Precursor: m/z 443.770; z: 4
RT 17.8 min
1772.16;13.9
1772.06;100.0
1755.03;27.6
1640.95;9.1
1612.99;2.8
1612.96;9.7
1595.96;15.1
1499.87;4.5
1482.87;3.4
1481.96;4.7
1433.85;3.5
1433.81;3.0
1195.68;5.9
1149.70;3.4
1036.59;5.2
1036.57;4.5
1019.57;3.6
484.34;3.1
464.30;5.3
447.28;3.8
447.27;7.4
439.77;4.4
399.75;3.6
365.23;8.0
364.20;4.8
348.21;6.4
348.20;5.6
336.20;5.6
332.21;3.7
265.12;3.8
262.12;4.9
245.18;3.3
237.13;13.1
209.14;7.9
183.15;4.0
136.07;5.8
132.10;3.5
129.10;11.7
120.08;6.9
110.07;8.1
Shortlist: {"KVHVIFNYKGKNVLI": 0.90}
Mods: none; Cleavages seen: 5 of 14; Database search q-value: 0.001; Source protein: Calreticulin (CALR, P27797); Residues: 143-157; Organism: Homo sapiens; Observed mass: 1771.051 Da; Residues the ladder does not order: K1-H3, F6-V13
Assigned peaks: 132.10 [y1], 245.18 [y2], 1195.68 [y10], 365.23 [b3], 464.30 [b4], 1640.95 [b14], 348.21 [b3-17], 447.27 [b4-17], 1612.96 [a14], 1772.06 [parent], 110.07 [imm H], 120.08 [imm F], 136.07 [imm Y]

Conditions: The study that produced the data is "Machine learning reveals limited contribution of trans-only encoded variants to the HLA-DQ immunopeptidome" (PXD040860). Taxon: Homo sapiens. Sample conditions: run type: fraction series; strain: IHW09100; material: HLA-homozygous B lymphoblastoid cells; medium: RPMI with 15% fetal bovine serum and sodium pyruvate; extract: HLA-DQ-bound peptides (SPVL3 antibody affinity eluate); fraction: RP-HPLC fraction 22. The spectra come from peptides that were not subjected to protease digestion. Recorded on TripleTOF 5600.